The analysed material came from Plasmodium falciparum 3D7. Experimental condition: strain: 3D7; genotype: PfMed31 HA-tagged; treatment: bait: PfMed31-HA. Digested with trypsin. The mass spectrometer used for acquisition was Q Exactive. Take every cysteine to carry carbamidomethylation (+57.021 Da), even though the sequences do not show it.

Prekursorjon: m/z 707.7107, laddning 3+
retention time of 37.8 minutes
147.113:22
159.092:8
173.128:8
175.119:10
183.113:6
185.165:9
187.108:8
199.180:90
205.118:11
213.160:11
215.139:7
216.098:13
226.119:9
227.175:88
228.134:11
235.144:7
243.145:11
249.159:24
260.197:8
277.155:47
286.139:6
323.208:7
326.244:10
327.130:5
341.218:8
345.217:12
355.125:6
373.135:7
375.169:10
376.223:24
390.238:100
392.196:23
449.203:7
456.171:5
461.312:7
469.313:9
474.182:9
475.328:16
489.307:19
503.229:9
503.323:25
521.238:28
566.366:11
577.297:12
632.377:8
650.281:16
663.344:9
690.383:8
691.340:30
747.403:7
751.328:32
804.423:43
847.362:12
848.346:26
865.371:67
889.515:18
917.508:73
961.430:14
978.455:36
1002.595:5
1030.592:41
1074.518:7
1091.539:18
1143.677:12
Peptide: LINKYDGIILINTEENMK, probability 0.99
Elemental formula: C94H157N23O30S
Theoretical neutral mass: 2120.1187 Da
Bond coverage: 15 of 17
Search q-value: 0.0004
Protein's organism: Plasmodium falciparum
Stretches of unproven order: N16-M17
Fragment ions: 147.113 y(1); 392.196 y(3); 521.238 y(4); 650.281 y(5); 751.328 y(6); 865.371 y(7); 978.455 y(8); 1091.539 y(9); 227.175 b(2); 341.218 b(3); 469.313 b(4); 632.377 b(5); 747.403 b(6); 804.423 b(7); 917.508 b(8); 1030.592 b(9); 1143.677 b(10); 375.169 y(3)-17; 503.229 y(4)-18; 847.362 y(7)-18; 848.346 y(7)-17; 961.430 y(8)-17; 1074.518 y(9)-17; 323.208 b(3)-18; 199.180 a(2); 889.515 a(8); 1002.595 a(9); 216.098 NT internal; 228.134 IN internal; 243.145 NK internal; 286.139 DGI internal; 355.125 EEN-18 internal; 373.135 EEN internal; 449.203 YDGI internal; 474.182 NTEE internal